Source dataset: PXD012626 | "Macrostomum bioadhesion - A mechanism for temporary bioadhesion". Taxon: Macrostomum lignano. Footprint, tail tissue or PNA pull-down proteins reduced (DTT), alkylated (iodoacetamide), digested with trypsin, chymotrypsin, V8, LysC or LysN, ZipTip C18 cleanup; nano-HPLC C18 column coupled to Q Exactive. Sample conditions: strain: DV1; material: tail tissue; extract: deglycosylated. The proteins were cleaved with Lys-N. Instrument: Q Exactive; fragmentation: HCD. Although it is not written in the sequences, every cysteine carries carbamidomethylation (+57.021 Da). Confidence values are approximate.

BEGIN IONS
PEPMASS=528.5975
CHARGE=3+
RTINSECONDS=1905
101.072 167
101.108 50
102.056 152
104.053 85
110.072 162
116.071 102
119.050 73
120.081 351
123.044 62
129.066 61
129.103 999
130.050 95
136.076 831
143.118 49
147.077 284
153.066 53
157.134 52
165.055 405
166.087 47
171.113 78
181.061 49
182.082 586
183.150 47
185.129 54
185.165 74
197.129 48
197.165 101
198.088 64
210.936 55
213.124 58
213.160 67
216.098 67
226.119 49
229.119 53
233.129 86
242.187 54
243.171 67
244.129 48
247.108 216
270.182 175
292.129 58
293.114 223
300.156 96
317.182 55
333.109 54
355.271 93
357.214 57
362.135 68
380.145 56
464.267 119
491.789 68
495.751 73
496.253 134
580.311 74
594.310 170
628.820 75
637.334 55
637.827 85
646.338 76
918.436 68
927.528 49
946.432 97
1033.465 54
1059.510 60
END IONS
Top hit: KLDVVRSEMESQY
Est. probability: 99%
Mods: none; Formula: C67H110N18O24S; Mass error: +2.9 ppm; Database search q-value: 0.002; Observed mass: 1582.771 Da; Specificity: one end was not made by the enzyme; Order not shown by the fragments: K1-L2, V4-E8, M9-E10
Peak assignments:
101.07: immonium Q
101.11: a1
102.06: immonium E
104.05: immonium M
136.08: immonium Y
182.08: y1
242.19: b2
292.13: y2-H2O
293.11: y2-NH3
357.21: b3
380.15: y3-NH3
464.27: b8^2
594.31: b10^2
628.82: b11-H2O^2
637.83: b11^2
927.53: b8